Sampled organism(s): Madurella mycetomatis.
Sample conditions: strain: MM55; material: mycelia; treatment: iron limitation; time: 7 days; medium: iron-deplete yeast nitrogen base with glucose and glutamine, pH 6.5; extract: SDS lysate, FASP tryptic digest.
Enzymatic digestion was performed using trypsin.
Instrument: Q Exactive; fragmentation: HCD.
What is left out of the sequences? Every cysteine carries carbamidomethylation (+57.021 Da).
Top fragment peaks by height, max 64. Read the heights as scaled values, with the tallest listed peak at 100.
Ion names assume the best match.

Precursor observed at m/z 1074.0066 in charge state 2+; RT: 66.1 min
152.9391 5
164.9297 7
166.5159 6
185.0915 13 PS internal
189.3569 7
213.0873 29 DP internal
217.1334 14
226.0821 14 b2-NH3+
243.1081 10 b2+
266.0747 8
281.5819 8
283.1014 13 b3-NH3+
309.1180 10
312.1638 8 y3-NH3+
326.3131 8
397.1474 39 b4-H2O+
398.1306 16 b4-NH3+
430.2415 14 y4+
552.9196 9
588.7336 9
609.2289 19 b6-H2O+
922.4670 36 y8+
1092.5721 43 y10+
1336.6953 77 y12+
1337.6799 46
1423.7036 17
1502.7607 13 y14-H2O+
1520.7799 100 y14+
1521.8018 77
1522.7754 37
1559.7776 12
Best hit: QNGDPDPSPFGLSYEITGPR
Conf.: 90%
PTMs: none
Formula: C94H139N25O33
Calculated mass: 2145.9967 Da
Share of listed intensity explained: 61%
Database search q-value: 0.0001
Protein match: NADPH--cytochrome P450 reductase (cprA, A0A175W4I6)
Residues: 496-515
Observed mass: 2145.999 Da
Order not shown by the fragments: Q1-N2, G3-D6, P7-S8, P9-F10, G11-L12, S13-I16, T17-R20